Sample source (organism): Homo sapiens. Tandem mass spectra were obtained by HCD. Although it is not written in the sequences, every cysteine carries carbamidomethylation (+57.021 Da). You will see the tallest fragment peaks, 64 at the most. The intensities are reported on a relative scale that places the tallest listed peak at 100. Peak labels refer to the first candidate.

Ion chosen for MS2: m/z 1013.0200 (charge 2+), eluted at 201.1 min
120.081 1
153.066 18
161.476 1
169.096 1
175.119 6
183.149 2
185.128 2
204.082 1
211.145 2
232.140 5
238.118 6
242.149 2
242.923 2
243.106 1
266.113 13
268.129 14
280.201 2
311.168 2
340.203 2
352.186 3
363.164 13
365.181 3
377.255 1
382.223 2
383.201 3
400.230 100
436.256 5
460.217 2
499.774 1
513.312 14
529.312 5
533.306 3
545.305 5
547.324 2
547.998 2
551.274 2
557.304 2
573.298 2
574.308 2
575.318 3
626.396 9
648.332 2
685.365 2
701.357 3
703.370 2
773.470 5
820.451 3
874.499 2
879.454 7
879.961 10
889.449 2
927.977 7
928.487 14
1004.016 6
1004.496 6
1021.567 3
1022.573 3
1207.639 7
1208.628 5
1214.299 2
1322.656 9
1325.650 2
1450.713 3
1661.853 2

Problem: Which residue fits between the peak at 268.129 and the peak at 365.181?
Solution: The two peaks differ by 97.052; this matches proline (P), residue mass 97.053.

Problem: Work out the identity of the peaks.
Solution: 175.119 y1 +R, 232.140 y2 +G, 400.230 y4 +PA, 513.312 y5 +L, 626.396 y6 +L, 773.470 y7 +F, 874.499 y8 +T, 1021.567 y9 +F, 1207.639 y11 +GE, 1322.656 y12 +D, 1450.713 y13 +Q, 879.454 y16++ +PPI, 927.977 y17++ +P, 268.129 b3 +[Acetyl]-AGP, 365.181 b4 +P, 575.318 b6 +PI, 703.370 b7 +Q, 383.201 y4-NH3, 153.066 b2-H2O, 557.304 b6-H2O, 685.365 b7-H2O, 547.324 a6, 1004.016 p-H2O++, 1004.496 p-NH3++, 169.096 internal-PA, 183.149 internal-PI-CO, 211.145 internal-PI, 242.149 internal-IQ, 436.256 internal-PPIQ, 533.306 internal-PPPIQ, 648.332 internal-PPPIQD, 120.081 F immonium, 879.961 y16++ iso1, 928.487 y17++ iso1, 1022.573 y9 iso1

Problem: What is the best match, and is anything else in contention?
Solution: [Acetyl]-AGPPPIQDGEFTFLLPAGR - 0.99

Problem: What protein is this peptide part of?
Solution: Transmembrane emp24 domain-containing protein 1 (TMED1, Q13445), residues 24 to 42.